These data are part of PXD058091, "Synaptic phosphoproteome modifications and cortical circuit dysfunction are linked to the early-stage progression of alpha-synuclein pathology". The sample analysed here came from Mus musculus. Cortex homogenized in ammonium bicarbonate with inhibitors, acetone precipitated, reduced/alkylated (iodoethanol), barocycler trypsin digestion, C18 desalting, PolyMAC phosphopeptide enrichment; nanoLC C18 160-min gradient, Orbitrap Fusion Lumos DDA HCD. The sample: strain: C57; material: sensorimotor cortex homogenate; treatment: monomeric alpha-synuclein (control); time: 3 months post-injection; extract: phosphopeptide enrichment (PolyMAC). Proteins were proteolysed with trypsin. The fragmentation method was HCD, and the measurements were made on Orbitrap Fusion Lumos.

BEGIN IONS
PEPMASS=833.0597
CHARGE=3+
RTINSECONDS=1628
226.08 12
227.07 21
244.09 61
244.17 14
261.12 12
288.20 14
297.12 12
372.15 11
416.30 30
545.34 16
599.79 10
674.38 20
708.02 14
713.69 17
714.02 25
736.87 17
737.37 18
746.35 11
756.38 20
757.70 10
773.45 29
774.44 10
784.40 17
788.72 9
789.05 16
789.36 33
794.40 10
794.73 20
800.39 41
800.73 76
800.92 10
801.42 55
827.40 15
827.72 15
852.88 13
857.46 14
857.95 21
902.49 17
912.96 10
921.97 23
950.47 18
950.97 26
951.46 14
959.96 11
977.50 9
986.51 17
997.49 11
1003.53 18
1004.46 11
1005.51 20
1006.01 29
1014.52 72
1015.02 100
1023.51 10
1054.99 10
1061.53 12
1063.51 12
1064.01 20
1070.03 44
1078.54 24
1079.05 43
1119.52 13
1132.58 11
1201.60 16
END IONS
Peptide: DQQEQNRNGKTDTNNPGPEINK
Probability correct: 60%
Other candidates: something else (40%)
Neutral mass: 2496.157 Da
Peak labels:
  226.08 b2-H2O
  227.07 b2-NH3
  244.09 b2
  372.15 b3
  599.79 b10²⁺
  737.37 y7-NH3
  827.40 parent-NH3³⁺
  1054.99 y19-NH3²⁺
  1063.51 y19²⁺
  1064.01 y19²⁺ M+1